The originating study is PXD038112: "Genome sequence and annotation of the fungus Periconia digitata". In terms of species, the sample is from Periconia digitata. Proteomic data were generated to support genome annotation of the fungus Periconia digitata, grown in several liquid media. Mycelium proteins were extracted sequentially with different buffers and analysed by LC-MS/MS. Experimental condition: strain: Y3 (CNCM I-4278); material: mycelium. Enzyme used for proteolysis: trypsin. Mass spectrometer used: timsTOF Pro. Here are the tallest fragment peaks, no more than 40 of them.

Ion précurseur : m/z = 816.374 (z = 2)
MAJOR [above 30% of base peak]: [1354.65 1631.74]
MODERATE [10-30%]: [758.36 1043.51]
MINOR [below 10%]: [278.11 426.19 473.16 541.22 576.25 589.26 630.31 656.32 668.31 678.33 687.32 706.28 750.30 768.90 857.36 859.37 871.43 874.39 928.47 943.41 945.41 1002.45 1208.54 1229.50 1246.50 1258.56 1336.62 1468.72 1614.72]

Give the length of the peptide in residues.
The peptide has 16 residues.

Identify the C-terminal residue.
K, that is, lysine.

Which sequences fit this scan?
YNPDVDGLAGDEPAAK
P(correct): 0.99

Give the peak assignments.
* 278.11 = b2+
* 426.19 = internal NPDV
* 473.16 = b4-NH3+
* 589.26 = b5+
* 630.31 = y6+
* 687.32 = y7+
* 758.36 = y8+
* 857.36 = b8-NH3+
* 871.43 = y9+
* 874.39 = b8+
* 928.47 = y10+
* 945.41 = b9+
* 1002.45 = b10+
* 1043.51 = y11+
* 1229.50 = b12-NH3+
* 1246.50 = b12+
* 1336.62 = y14-H2O+
* 1354.65 = y14+
* 1468.72 = y15+
* 1631.74 = p+

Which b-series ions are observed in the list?
b2, b5, b8, b9, b10 and b12.

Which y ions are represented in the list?
y6, y7, y8, y9, y10, y11, y14 and y15.

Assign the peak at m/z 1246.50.
That's b12+ at m/z 1246.50, in other words the first 12 residues (YNPDVDGLAGDE), charge 1+.

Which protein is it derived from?
Nucleolar protein 58 (PDIGIT_LOCUS15381, A0A9W4UWE8), residues 442 to 457.